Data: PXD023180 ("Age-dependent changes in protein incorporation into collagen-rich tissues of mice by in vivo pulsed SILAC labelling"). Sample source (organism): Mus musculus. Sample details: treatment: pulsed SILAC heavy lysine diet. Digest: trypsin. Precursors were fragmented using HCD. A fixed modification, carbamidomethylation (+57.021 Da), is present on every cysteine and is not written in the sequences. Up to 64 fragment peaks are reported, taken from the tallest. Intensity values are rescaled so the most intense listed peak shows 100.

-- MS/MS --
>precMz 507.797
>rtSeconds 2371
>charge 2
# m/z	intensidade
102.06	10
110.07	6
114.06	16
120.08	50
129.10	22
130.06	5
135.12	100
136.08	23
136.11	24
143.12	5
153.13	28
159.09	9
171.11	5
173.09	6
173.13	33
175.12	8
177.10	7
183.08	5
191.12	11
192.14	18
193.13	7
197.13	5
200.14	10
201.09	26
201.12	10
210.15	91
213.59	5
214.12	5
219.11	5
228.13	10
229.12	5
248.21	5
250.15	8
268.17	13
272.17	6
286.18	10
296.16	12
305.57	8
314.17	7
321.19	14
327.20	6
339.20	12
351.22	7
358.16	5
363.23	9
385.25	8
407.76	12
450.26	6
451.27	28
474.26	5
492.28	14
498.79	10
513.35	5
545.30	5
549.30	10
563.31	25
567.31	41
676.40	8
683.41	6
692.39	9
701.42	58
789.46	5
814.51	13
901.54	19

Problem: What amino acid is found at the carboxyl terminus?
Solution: K, lysine.

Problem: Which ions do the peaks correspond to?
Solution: y1 +K(+6) (153.13), y2 +G (210.15), y3 +E (339.20), y5 +DL (567.31), b2 +K(+6)L (248.21), b5 +EAD (563.31), b6 +L (676.40), y1-H2O (135.12), y1-NH3 (136.11), y2-H2O (192.14), y2-NH3 (193.13), y3-H2O (321.19), y5-H2O (549.30), b5-H2O (545.30), precursor-H2O++ (498.79), int(LEA-H2O) (296.16), int(LEA) (314.17), int(DLE) (358.16), E immonium (102.06)

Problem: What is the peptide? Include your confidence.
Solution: K(+6)LEADLEGK(+6)
Assignment confidence: very strong, 99%

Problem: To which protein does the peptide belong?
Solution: Centrosomal protein of 162 kDa (Cep162, Q6ZQ06), residues 968 to 976.

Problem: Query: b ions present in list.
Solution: b2, b5 and b6.

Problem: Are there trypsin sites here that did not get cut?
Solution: Count: 0.

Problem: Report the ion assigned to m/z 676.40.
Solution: m/z 676.40 represents b6, namely the first 6 residues (KLEADL), charge 1+.